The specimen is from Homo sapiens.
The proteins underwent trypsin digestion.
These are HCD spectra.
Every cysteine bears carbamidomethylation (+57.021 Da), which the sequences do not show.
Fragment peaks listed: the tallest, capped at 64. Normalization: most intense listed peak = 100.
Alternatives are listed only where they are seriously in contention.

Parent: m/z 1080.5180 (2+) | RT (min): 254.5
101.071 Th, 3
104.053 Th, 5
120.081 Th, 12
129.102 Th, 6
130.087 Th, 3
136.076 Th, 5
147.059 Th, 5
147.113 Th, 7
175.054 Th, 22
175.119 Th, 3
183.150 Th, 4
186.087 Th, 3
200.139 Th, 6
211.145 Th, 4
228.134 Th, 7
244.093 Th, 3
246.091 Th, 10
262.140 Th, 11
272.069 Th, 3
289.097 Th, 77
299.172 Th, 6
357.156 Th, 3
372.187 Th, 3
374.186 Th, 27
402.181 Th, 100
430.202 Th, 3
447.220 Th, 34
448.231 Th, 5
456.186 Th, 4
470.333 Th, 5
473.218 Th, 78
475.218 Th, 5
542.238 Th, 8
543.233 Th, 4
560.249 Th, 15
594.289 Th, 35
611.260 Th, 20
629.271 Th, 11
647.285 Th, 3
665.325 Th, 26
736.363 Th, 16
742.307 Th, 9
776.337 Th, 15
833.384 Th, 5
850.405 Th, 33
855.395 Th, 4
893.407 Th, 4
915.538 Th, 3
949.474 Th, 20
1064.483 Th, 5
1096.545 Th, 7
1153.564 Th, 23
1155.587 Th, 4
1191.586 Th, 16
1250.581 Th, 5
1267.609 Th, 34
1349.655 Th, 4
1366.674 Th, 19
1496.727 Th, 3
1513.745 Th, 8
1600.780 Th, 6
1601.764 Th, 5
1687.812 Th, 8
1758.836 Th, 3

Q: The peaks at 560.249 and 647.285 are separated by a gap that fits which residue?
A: Spacing 87.036 -> serine (S), residue mass 87.032.

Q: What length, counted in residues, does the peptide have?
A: Peptide length = 20 residues.

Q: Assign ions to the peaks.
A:
ion	m/z
y1 +K	147.113
y2 +D	262.140
y4 +GQ	447.220
y5 +F	594.289
y6 +A	665.325
y7 +A	736.363
y8 +N	850.405
y9 +V	949.474
y10 +F	1096.545
y11 +G	1153.564
y12 +N	1267.609
y13 +V	1366.674
y14 +F	1513.745
y15 +S	1600.780
y16 +S	1687.812
y17 +A	1758.836
b1 +[+43.0058]-M	175.054
b2 +N	289.097
b3 +L	402.181
b4 +A	473.218
b5 +S	560.249
b6 +S	647.285
b10	1064.483
y1-H2O	129.102
y1-NH3	130.087
y3-H2O	372.187
y8-NH3	833.384
y12-NH3	1250.581
y13-NH3	1349.655
y14-NH3	1496.727
b2-NH3	272.069
b4-NH3	456.186
b5-H2O	542.238
b6-H2O	629.271
b7-H2O	776.337
a1	147.059
a3	374.186
int NA	186.087
int NL-CO	200.139
int NL	228.134
int QD	244.093
int NLA	299.172
imm Q	101.071
imm M	104.053
imm F	120.081

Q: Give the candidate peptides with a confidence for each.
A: [+43.0058]-MNLASSFVNGFVNAAFGQDK
Est. probability: 0.99
Other possibilities: none close

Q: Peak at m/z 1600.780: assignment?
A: At m/z 1600.780 the ion is y15, which denotes the last 15 residues (SFVNGFVNAAFGQDK), charge 1+.